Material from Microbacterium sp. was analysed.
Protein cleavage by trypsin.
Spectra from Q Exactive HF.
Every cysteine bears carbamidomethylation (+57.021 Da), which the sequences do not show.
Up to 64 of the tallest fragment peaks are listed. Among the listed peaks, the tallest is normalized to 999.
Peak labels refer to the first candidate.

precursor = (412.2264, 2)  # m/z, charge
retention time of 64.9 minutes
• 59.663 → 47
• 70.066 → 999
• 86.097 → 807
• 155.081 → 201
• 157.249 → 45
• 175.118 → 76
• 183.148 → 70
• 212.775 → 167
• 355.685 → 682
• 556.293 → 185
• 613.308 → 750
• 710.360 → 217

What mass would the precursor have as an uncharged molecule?
Multiplying (m/z − 1.00728) by 2 gives a neutral mass of 822.438 Da.

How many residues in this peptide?
Residue count: 7.

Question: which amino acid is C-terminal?
R (arginine).

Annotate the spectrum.
y(1) +R at 175.12, y(4) +SFF at 556.29, y(5) +G at 613.31, y(6) +P at 710.36, y(6)²⁺ at 355.69, a(2) at 183.15, int. PG at 155.08, immonium P at 70.07, immonium L/I at 86.10

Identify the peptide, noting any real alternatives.
  IPGSFFR 0.99

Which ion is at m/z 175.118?
That's y(1) at m/z 175.118, in other words the last residue (R), charge 1+.

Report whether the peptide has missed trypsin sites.
No missed cleavages.

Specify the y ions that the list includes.
y1, y4, y5 and y6.

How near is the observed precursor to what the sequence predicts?
Theoretical m/z 412.2267; mass error -0.7 ppm.